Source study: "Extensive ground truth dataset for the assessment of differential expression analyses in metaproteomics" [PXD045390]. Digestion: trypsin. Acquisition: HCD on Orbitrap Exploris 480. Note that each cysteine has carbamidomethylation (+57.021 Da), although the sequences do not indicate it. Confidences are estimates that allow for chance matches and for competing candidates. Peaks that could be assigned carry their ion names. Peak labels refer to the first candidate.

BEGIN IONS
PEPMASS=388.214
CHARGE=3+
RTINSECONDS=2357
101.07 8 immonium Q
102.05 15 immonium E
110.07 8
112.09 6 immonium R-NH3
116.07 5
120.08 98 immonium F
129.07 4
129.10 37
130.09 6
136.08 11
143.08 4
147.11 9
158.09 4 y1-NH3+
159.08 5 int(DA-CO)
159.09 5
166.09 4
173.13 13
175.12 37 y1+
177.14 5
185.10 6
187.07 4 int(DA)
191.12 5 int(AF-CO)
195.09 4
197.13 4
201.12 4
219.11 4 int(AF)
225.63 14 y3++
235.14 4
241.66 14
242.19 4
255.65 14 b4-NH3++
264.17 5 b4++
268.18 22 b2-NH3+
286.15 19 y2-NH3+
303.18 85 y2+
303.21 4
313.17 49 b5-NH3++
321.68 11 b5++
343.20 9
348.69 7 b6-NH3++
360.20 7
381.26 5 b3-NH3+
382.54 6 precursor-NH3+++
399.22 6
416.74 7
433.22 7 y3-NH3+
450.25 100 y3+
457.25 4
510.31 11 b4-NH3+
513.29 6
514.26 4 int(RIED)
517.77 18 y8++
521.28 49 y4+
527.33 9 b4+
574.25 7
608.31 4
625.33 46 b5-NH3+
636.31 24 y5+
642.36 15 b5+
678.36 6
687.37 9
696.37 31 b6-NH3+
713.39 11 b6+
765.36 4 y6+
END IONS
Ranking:
* KRIEDAFQR, probability 99%
Formula: C50H83N17O15; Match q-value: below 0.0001; Precursor neutral mass: 1161.620 Da